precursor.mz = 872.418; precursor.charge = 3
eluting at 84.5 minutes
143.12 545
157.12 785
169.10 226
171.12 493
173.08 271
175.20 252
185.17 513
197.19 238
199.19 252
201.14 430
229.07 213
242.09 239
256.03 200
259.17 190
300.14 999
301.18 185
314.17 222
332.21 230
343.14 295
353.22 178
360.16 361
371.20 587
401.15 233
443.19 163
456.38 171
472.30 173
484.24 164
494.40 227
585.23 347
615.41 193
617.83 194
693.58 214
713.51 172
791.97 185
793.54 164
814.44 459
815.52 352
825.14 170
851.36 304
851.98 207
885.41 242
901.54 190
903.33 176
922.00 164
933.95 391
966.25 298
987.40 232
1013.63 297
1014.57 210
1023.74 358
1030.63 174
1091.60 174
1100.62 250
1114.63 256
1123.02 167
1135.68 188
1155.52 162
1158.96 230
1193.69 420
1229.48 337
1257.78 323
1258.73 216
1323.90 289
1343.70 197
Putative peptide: ALDALDTDVPVYLENTAGGDHAMAR
Posterior probability: 0.99
PTMs: none | Formula: C111H175N31O40S | Calculated monoisotopic mass: 2614.2333 Da | Matched intensity: 36% | Source protein: Endonuclease IV (MSMEG_1383, A0QS81) | Position in protein: 115-139 | Species: Mycolicibacterium smegmatis | Neutral mass: 2614.232 Da | Order not shown by the fragments: A1-L2, D6-V9, P10-L13, N15-T16, G18-D20, H21-A24
Fragment matches: 175.20 is y1 | 585.23 is y5 | 814.44 is y8 | 885.41 is y9 | 443.19 is y9(2+) | 1100.62 is y11 | 1229.48 is y12 | 615.41 is y12(2+) | 851.36 is y16(2+) | 1123.02 is y21(2+) | 1158.96 is y22(2+) | 185.17 is b2 | 300.14 is b3 | 371.20 is b4 | 484.24 is b5 | 229.07 is y2-NH3 | 353.22 is b4-H2O | 157.12 is a2 or y1-H2O

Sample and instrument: Taxonomy: Mycolicibacterium smegmatis. Recorded for this sample: material: whole cells; medium: Middlebrook 7H9; time: mid-exponential phase (OD600 0.8); genotype: wild type. Enzyme: trypsin. Tandem mass spectra were obtained on Orbitrap Fusion. Fragment tolerance: 0.5 m/z.